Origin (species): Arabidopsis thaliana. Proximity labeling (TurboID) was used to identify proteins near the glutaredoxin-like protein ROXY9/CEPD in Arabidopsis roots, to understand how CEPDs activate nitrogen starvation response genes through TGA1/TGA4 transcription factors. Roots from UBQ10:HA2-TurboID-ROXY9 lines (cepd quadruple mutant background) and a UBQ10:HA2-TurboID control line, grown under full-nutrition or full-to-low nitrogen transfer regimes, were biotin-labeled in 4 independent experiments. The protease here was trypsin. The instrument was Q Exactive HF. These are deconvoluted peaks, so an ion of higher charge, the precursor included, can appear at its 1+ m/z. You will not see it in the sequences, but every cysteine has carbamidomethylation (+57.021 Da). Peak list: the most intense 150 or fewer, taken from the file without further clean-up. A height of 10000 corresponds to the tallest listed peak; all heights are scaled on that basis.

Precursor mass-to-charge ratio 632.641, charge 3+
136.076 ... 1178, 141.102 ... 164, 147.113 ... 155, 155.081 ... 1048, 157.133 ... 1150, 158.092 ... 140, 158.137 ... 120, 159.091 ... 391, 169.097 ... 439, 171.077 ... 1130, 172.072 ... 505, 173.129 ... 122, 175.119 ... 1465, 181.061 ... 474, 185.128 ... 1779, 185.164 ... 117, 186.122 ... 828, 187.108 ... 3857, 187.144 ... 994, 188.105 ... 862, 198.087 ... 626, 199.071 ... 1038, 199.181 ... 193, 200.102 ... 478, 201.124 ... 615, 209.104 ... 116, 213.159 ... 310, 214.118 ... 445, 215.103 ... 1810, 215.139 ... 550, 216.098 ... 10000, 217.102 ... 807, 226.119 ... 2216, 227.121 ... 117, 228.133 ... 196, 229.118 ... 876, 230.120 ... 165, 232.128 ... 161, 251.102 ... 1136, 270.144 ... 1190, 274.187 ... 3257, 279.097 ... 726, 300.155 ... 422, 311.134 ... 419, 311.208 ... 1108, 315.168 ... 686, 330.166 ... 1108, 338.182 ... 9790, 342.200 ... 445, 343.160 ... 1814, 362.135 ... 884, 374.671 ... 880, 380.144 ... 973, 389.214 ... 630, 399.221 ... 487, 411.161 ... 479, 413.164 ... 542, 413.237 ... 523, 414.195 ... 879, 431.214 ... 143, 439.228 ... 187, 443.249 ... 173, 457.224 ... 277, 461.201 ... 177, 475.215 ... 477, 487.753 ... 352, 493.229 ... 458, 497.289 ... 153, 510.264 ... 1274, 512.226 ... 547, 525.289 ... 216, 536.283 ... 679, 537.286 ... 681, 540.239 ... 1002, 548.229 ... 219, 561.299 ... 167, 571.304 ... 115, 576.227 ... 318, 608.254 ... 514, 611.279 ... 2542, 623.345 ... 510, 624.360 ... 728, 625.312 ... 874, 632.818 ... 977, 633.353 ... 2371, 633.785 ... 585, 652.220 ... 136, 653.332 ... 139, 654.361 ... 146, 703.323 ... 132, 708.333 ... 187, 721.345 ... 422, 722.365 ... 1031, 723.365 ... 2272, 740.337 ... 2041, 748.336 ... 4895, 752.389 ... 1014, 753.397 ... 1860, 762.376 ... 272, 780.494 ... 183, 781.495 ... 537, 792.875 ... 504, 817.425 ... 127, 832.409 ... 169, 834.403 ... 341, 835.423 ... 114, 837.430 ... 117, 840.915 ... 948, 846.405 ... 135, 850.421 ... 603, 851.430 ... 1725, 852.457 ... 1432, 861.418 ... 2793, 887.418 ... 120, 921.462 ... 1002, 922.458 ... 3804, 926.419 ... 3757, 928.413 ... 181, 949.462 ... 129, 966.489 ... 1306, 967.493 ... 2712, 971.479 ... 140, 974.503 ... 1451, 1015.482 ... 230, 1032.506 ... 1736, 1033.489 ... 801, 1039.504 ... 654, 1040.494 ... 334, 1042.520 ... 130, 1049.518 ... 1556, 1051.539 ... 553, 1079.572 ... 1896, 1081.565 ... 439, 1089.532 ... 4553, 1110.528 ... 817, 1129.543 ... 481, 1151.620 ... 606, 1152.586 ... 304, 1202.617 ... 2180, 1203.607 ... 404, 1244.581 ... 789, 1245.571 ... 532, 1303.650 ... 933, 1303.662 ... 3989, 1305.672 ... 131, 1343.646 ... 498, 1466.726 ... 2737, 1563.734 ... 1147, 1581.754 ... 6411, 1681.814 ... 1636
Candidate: TNVDYTIDLLHASDYR [0.99]
PTMs: none | Calculated monoisotopic mass: 1894.9061 Da | Backbone bonds with an ion: 14 of 15 | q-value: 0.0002 | Residues whose order the peaks leave open: T1-N2
Fragment assignments: 136.076 Imm-Y, 158.092 y1-NH3, 175.119 y1, 186.122 int. NV-CO, 187.108 int. VD-CO, 187.144 int. TI-CO, 188.105 a2, 198.087 b2-H2O, 199.071 b2-NH3, 201.124 int. ID-CO, 209.104 int. HA, 214.118 int. NV, 215.103 int. VD, 215.139 int. TI, 216.098 b2, 217.102 b2 isotope, 229.118 int. ID, 230.120 int. ID isotope, 251.102 int. DY-CO, 279.097 int. DY, 315.168 b3, 330.166 int. TID, 338.182 y2, 342.200 int. IDL, 362.135 int. DYT-H2O, 374.671 y6(2+), 380.144 int. DYT, 411.161 int. HASD, 413.164 b4-NH3, 431.214 y7(2+), 443.249 int. TIDL, 487.753 y8(2+), 493.229 int. DYTI, 540.239 y4, 576.227 b5-NH3, 611.279 y5, 722.365 b13(2+), 748.336 y6, 840.915 y14(2+), 861.418 y7, 974.503 y8, 1089.532 y9, 1202.617 y10, 1303.662 y11, 1466.726 y12, 1563.734 y13-H2O, 1581.754 y13